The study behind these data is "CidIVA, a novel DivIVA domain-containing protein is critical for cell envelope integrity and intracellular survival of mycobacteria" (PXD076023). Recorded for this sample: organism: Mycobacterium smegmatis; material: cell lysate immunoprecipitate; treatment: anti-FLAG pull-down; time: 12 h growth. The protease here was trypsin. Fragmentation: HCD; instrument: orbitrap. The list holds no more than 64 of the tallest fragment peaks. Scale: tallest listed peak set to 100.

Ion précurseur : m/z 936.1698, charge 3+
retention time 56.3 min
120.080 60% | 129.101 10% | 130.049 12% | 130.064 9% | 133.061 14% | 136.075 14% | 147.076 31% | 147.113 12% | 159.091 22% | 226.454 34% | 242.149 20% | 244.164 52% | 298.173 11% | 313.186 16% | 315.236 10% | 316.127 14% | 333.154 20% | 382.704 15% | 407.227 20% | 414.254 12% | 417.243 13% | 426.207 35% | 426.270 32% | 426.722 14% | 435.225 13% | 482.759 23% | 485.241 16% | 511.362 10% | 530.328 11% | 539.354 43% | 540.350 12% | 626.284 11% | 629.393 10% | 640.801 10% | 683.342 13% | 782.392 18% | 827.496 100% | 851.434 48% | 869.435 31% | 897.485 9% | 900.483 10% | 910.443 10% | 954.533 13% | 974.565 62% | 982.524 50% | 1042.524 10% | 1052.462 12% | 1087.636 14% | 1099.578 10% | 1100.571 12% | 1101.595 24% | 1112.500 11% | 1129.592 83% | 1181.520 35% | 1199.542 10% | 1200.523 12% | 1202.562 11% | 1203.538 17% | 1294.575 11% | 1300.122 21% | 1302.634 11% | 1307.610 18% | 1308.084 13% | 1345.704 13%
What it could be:
- LALQIPNFSYGTGVEELFPTVIAQAK (90%)
Monoisotopic mass: 2805.4953 Da
Precursor error: -2.7 ppm
Backbone bonds with an ion: 9 of 25
Observed mass: 2805.488 Da
Order not shown by the fragments: L1-Q4, P6-E16, P19-T20, A23-A25
Peak labels: 147.113 [y1], 417.243 [y4], 530.328 [y5], 629.393 [y6], 827.496 [y8], 414.254 [y8++], 974.565 [y9], 1087.636 [y10], 426.270 [b4], 539.354 [b5], 129.101 [y1-H2O], 1129.592 [b10-H2O], 511.362 [a5], 298.173 [internal PTV], 313.186 [internal ALQ], 120.080 [immonium F], 136.075 [immonium Y]